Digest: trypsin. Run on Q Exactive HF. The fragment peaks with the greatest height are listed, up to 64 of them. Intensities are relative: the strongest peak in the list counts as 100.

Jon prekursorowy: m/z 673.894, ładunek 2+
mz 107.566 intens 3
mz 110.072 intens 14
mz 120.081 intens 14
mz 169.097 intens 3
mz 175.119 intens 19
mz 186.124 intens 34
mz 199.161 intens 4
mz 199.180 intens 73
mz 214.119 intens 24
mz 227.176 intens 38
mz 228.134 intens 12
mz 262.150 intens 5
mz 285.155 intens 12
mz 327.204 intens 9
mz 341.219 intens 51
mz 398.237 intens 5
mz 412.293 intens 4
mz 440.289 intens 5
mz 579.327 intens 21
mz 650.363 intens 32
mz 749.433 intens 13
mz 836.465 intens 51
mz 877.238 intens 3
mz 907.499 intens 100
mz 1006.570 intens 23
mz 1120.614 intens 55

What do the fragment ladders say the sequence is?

Precursor at m/z 673.894 and 2+, hence neutral mass 1345.773 Da.

y ions read from the C-terminal end; the starting point is water plus a proton (19.018):
y1 175.119: +156.101 = R
y2 262.150: +87.031 = S
y? 579.327: +317.177 = residues not identified by this step
y? 650.363: +71.036 = A
y? 749.433: +99.070 = V
y? 836.465: +87.032 = S
y? 907.499: +71.034 = A
y? 1006.570: +99.071 = V
y? 1120.614: +114.044 = N
Beyond the last y ion, up to the whole peptide (MH+): 226.17 = maybe L/I + L/I

In the b series, reading runs from the N-terminus and begins at a proton (1.007):
b2 227.176: +226.169 = maybe L/I + L/I
b3 341.219: +114.043 = N
b4 440.289: +99.070 = V

Partial sequence: <226.169>NVASVA<317.177>SR.

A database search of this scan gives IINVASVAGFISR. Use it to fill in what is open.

226.169: II, 226.168 by calculation
317.177: GFI, 317.174 by calculation
Its calculated mass is 1345.772 Da, and the precursor gives 1345.773.

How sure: 0.99
Labelled peaks: 175.119 = y1; 262.150 = y2; 579.327 = y5; 650.363 = y6; 749.433 = y7; 836.465 = y8; 907.499 = y9; 1006.570 = y10; 1120.614 = y11; 227.176 = b2; 341.219 = b3; 440.289 = b4; 199.180 = a2; 412.293 = a4; 186.124 = internal NV-CO; 214.119 = internal NV; 228.134 = internal IN; 285.155 = internal NVA; 327.204 = internal INV; 398.237 = internal INVA; 120.081 = Imm-F